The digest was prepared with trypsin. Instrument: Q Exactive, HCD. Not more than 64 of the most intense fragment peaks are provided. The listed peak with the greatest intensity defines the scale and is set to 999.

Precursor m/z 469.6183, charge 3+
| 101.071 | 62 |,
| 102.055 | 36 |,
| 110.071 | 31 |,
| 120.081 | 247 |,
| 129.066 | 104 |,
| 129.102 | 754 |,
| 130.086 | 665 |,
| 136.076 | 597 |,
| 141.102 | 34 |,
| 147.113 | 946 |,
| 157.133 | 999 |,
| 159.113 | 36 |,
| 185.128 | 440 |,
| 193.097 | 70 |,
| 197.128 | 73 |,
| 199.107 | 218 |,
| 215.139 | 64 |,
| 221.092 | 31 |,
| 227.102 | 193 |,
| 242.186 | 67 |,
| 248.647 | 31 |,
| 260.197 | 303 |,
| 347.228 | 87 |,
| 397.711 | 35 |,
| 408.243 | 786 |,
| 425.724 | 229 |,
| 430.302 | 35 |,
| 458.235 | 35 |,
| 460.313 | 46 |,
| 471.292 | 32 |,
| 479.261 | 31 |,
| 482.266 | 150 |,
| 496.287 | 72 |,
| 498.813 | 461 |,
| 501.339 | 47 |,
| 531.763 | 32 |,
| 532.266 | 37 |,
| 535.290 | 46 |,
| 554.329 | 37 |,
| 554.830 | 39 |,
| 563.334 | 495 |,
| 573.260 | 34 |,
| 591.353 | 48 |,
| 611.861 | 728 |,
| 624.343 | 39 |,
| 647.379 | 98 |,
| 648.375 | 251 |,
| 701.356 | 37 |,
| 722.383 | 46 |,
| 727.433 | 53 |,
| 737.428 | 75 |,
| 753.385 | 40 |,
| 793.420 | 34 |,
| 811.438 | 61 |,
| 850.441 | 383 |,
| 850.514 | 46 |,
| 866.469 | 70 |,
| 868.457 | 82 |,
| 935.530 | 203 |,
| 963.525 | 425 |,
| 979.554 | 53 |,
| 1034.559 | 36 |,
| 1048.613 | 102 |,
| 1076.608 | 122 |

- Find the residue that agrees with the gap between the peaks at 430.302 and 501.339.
  It works out to 71.037, which fits alanine (A) (residue mass 71.037).

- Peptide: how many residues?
  Residues: 13.

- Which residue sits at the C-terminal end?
  Lysine, symbol K.

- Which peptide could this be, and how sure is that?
  - LAPELRPEAGLLK [almost certain]

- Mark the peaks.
  147.113 is y1, 260.197 is y2, 430.302 is y4, 501.339 is y5, 727.433 is y7, 498.813 is y9^2+, 563.334 is y10^2+, 611.861 is y11^2+, 408.243 is y11^3+, 647.379 is y12^2+, 185.128 is b2, 1034.559 is b10, 129.102 is y1-18, 130.086 is y1-17, 242.186 is y2-18, 554.329 is y10-18^2+, 157.133 is a2, 101.071 is int AG-28, 129.066 is int AG, 199.107 is int PE-28, 227.102 is int PE, 496.287 is int PELR, 722.383 is int PELRPE, 102.055 is immonium E, 554.830 is y10-18^2+ 13C